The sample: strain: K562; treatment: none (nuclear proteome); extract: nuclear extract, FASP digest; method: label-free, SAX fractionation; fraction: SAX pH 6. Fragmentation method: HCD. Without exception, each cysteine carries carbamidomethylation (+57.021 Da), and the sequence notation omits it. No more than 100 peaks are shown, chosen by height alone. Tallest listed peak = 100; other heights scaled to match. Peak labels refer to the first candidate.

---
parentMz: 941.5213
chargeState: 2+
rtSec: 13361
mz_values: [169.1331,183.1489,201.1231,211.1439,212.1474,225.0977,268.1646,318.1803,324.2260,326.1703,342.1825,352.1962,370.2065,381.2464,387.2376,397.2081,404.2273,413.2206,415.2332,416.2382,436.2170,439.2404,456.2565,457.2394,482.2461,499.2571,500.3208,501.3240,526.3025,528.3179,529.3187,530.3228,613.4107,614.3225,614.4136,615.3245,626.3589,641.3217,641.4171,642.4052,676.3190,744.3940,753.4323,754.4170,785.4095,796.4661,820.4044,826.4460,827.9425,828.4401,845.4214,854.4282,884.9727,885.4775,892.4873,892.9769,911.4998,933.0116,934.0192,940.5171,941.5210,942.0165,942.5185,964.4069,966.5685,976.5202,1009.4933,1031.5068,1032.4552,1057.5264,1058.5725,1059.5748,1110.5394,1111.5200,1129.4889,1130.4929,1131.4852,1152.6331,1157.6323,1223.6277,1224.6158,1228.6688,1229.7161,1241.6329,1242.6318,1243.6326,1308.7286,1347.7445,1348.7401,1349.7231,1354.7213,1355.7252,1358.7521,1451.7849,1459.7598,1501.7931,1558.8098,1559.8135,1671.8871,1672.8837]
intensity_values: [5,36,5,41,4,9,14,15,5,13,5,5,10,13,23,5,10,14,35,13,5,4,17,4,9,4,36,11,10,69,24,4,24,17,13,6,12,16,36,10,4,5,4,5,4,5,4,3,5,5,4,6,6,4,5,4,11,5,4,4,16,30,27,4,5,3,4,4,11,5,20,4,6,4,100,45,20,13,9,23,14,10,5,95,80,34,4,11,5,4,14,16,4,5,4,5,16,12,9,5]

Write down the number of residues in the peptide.
Number of residues: 18.

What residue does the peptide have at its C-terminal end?
Residue: leucine or isoleucine (L/I).

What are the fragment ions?
m/z 183.1489: a2
m/z 211.1439: b2
m/z 212.1474: b2 isotope
m/z 268.1646: int(PIG)
m/z 318.1803: int(IGF)
m/z 324.2260: b3
m/z 352.1962: y3-H2O
m/z 370.2065: y3
m/z 381.2464: b4
m/z 397.2081: int(PLGE)
m/z 415.2332: int(PIGF)
m/z 416.2382: int(PIGF) isotope
m/z 457.2394: y4
m/z 500.3208: a5
m/z 501.3240: a5 isotope
m/z 528.3179: b5
m/z 529.3187: b5 isotope
m/z 530.3228: b5 2nd isotope
m/z 744.3940: y7
m/z 845.4214: y8
m/z 884.9727: y17^2+
m/z 885.4775: y17^2+ isotope
m/z 933.0116: p-NH3^2+
m/z 941.5210: p^2+
m/z 942.0165: p^2+ isotope
m/z 942.5185: p^2+ 2nd isotope
m/z 1031.5068: y10
m/z 1223.6277: y12-H2O
m/z 1241.6329: y12
m/z 1242.6318: y12 isotope
m/z 1243.6326: y12 2nd isotope
m/z 1354.7213: y13
m/z 1355.7252: y13 isotope
m/z 1501.7931: y14
m/z 1558.8098: y15
m/z 1559.8135: y15 isotope
m/z 1671.8871: y16
m/z 1672.8837: y16 isotope

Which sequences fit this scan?
IPIGFIPLGETSSLSHTL, firm, 99%
Looks chimeric with: DLPVTEAVFSALVTGHAR (2+), giving b3 326.1703, y7 753.4323, y9 911.4998, y10 1058.5725